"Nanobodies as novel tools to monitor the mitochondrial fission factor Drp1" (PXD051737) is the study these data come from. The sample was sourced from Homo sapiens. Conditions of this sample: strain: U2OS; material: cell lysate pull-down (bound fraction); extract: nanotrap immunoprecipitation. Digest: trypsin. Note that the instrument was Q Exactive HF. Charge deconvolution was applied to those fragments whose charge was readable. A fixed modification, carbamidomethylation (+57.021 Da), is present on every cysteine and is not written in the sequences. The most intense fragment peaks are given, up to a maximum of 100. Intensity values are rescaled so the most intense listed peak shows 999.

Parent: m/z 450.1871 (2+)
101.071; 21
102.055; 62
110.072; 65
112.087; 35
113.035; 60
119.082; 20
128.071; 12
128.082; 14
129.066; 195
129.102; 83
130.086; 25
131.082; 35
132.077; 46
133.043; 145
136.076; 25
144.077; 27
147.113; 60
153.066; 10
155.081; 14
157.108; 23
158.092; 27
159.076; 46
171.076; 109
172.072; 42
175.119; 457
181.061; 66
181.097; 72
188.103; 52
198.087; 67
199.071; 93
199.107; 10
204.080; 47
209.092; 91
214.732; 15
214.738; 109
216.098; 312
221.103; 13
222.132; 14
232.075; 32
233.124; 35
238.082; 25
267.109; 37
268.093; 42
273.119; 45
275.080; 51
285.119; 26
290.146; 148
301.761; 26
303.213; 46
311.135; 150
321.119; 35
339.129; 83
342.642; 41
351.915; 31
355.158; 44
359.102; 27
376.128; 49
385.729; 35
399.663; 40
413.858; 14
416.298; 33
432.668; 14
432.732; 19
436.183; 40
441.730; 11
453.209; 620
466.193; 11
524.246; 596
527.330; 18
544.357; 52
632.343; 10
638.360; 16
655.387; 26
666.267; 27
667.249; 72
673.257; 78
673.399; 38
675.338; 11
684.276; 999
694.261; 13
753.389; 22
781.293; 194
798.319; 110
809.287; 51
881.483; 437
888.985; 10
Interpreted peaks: 112.087 [imm. R-NH3], 133.043 [imm. C(cam)], 136.076 [imm. Y], 157.108 [y1-H2O], 158.092 [y1-NH3], 175.119 [y1], 188.103 [a2], 198.087 [b2-H2O], 199.071 [b2-NH3], 204.080 [int. CA-CO], 216.098 [b2], 232.075 [int. CA], 273.119 [y2-NH3], 275.080 [int. NC], 290.146 [y2], 342.642 [y5^2+], 359.102 [b3-NH3], 376.128 [b3], 399.663 [y6^2+], 436.183 [y3-NH3], 453.209 [y3], 524.246 [y4], 666.267 [y5-H2O], 667.249 [y5-NH3], 684.276 [y5], 781.293 [y6-NH3], 798.319 [y6]
Top candidate: TNCAYDR
How sure: 99%
Elemental formula: C35H54N12O14S; Mass error: -0.7 ppm; Intensity explained: 61%; Backbone bonds with an ion: 6 of 6; Protein's organism: Homo sapiens; Measured neutral mass: 898.360 Da; Residues the ladder does not order: none